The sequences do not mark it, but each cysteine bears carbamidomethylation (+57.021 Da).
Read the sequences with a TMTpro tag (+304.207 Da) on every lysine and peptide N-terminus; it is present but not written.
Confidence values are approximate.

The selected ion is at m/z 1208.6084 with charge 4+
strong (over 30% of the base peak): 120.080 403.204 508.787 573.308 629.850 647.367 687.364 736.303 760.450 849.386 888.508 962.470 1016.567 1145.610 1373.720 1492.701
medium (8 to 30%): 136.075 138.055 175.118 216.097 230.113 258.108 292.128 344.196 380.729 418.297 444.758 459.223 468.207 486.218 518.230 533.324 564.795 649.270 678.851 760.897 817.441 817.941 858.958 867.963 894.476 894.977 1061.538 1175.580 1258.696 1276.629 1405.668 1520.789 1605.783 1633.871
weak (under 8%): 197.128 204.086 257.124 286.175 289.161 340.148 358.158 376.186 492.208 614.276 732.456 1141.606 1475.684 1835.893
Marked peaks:
y1 175.12
y2 289.16
y3 403.20
y4 518.23
y5 649.27
y6 736.30
y7 849.39
y8 962.47
y9 1061.54
y10 1175.58
y11 1276.63
y12 1405.67
y13 1492.70
y14 1605.78
b1 418.30
b2 533.32
b3 647.37
b4 760.45
b5 888.51
b6 1016.57
b7 1145.61
b8 1258.70
b9 1373.72
b10 1520.79
b11 1633.87
y13-NH3 1475.68
a4 732.46
SQ internal 216.10
QT internal 230.11
QQ internal 257.12
QE internal 258.11
LTA internal 286.18
YQ internal 292.13
EID-H2O internal 340.15
EID internal 358.16
IDF internal 376.19
QEID internal 486.22
YQAE internal 492.21
immonium F 120.08
immonium Y 136.08
Ranking:
#1 LDNLQQEIDFLTALYQAELSQMQTQISETNVILSMDNNR (0.99)
Formula: C201[13C]7H337N53[15N]2O72S2; Theoretical neutral mass: 4830.4017 Da; Bond coverage: 25 of 38; Taxon: Homo sapiens

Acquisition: The sample was sourced from Homo sapiens. Protease for the digest: trypsin. Instrument: Orbitrap Exploris 480 (fragmentation by HCD).